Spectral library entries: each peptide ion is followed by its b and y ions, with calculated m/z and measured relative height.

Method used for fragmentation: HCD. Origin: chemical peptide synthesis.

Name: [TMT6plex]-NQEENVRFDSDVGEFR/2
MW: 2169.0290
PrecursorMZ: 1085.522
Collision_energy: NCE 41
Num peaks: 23
175.119 51 y1
322.187 80 y2
344.213 31 b1
451.230 3 y3
472.272 17 b2
508.251 10 y4
601.314 20 b3
607.320 100 y5
681.336 11 b9 2+
720.847 4 y12 2+
722.347 4 y6
730.357 17 b4
782.365 18 b11 2+
785.368 5 y13 2+
809.379 37 y7
844.400 28 b5
860.410 3 b13 2+
924.406 6 y8
924.932 4 b14 2+
943.468 11 b6
1071.474 5 y9
1361.665 7 b9
1563.724 7 b11

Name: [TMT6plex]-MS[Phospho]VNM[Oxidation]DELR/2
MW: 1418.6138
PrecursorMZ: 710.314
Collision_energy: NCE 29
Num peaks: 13
175.119 52 y1
288.203 100 y2
361.211 32 b1
417.246 84 y3
528.209 16 b2
532.273 7 y4
679.308 7 y5
741.320 11 b4
793.351 14 y6
888.356 4 b5
892.419 22 y7
1003.383 18 b6
1132.425 16 b7

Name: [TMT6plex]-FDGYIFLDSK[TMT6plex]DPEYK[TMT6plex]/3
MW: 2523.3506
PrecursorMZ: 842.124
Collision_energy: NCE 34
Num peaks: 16
376.276 15 y1
377.239 10 b1
492.266 35 b2
539.339 15 y2
662.879 65 y7 2+
712.350 15 b4
720.393 5 y8 2+
765.434 100 y4
822.956 10 b10 2+
825.434 10 b5
850.469 10 y10 2+
880.461 90 y5
972.503 5 b6
1017.053 10 y13 2+
1075.048 5 b14 2+
1200.614 15 b8

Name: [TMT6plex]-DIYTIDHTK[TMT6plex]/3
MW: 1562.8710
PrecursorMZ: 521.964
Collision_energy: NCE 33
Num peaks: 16
307.695 97 y3 2+
345.197 13 b1
365.208 39 y4 2+
376.276 58 y1
421.750 10 y5 2+
458.281 23 b2
472.274 3 y6 2+
477.323 100 y2
544.285 19 b7 2+
594.809 10 b8 2+
614.382 19 y3
621.345 19 b3
722.392 29 b4
729.409 16 y4
835.476 6 b5
950.503 35 b6

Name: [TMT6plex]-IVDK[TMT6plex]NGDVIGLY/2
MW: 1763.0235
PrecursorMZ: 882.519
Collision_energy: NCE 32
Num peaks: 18
182.081 2 y1
295.165 1 y2
343.254 7 b1
442.323 3 b2
543.340 2 b6 2+
557.350 13 b3
600.853 100 b7 2+
650.387 46 b8 2+
706.929 43 b9 2+
735.440 63 b10 2+
791.982 31 b11 2+
1200.699 5 b7
1207.688 5 y9
1299.767 3 b8
1322.715 2 y10
1412.851 1 b9
1421.784 4 y11
1469.873 1 b10

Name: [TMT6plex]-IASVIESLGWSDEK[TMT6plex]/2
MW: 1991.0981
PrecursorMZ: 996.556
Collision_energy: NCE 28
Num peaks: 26
343.254 71 b1
376.276 44 y1
414.291 50 b2
501.323 39 b3
505.318 100 y2
600.392 61 b4
620.345 16 y3
707.377 34 y4
713.476 44 b5
842.518 38 b6
893.457 16 y5
929.551 19 b7
950.478 52 y6
1042.635 16 b8
1063.562 10 y7
1099.656 13 b9
1150.594 19 y8
1279.637 11 y9
1285.735 4 b10
1372.767 1 b11
1392.721 9 y10
1487.794 5 b12
1491.789 2 y11
1578.821 2 y12
1616.837 1 b13
1649.858 3 y13

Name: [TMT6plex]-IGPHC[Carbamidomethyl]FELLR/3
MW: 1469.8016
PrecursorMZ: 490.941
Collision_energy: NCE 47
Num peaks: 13
175.119 20 y1
288.203 3 y2
317.697 5 b4 2+
343.254 19 b1
397.713 3 b5 2+
400.276 100 b2
401.287 21 y3
497.328 10 b3
530.330 5 y4
634.387 5 b4
677.398 7 y5
837.429 7 y6
974.488 1 y7

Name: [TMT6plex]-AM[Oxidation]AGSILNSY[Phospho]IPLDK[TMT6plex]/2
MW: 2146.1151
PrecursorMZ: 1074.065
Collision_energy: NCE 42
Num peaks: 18
301.207 40 b1
376.276 100 y1
448.243 11 b2
491.303 31 y2
519.280 3 b3
576.301 5 b4
604.387 6 y3
663.333 13 b5
701.440 87 y4
776.417 9 b6
814.524 8 y5
889.501 3 b7
1003.544 3 b8
1057.553 1 y6
1090.576 1 b9
1144.585 3 y7
1258.628 1 y8
1371.712 1 y9